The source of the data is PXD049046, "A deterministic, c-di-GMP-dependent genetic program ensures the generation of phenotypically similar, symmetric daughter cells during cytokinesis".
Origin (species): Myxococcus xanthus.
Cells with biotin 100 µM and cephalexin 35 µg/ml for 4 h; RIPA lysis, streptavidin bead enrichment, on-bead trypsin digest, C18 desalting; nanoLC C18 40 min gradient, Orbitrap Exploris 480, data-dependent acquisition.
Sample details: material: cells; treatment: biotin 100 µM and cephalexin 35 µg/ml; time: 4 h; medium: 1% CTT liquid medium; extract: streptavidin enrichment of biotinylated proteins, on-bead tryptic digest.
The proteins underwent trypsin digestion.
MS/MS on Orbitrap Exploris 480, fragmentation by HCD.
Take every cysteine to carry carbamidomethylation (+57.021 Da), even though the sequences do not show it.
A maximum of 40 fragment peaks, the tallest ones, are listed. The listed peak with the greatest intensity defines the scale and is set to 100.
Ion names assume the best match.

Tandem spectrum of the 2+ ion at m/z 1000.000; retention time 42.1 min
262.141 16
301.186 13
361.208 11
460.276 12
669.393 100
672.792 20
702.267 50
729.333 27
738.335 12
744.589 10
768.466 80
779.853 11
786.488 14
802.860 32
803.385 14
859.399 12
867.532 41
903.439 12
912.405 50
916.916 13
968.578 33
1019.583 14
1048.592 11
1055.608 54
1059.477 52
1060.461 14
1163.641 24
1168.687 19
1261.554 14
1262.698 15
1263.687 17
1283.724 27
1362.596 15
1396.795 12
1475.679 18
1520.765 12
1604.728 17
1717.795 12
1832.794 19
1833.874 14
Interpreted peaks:
| m/z | ion |
|---|---|
| 262.141 | y(2) +DK |
| 361.208 | y(3) +V |
| 460.276 | y(4) +V |
| 1048.592 | y(9) |
| 1163.641 | y(10) +D |
| 1262.698 | y(11) +V |
| 1520.765 | y(13) +EE |
| 669.393 | y(6)-H2O |
| 768.466 | y(7)-H2O |
| 867.532 | y(8)-H2O |
Match: FTTEEEVDYVVNLVVDK
Reliability: fairly confident, 90%
Chemical formula: C90H139N19O32
Explained intensity: 34%
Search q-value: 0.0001
Source protein: Cysteine desulfurase IscS (iscS, A0AAE6G317)
Residues: 410-426
Species: Myxococcus xanthus
Neutral mass: 1997.985 Da
Probably co-isolated: RDDAEDPIFSDTLELDLSTVVPSLAGPK, charge 3, m/z 1000.84; its peaks: y(3) 301.186, b(6) 702.267, b(8) 912.405, y(10) 968.578, y(11) 1055.608, b(9) 1059.477, y(12) 1168.687, y(13) 1283.724, y(14) 1396.795, b(15) 1717.795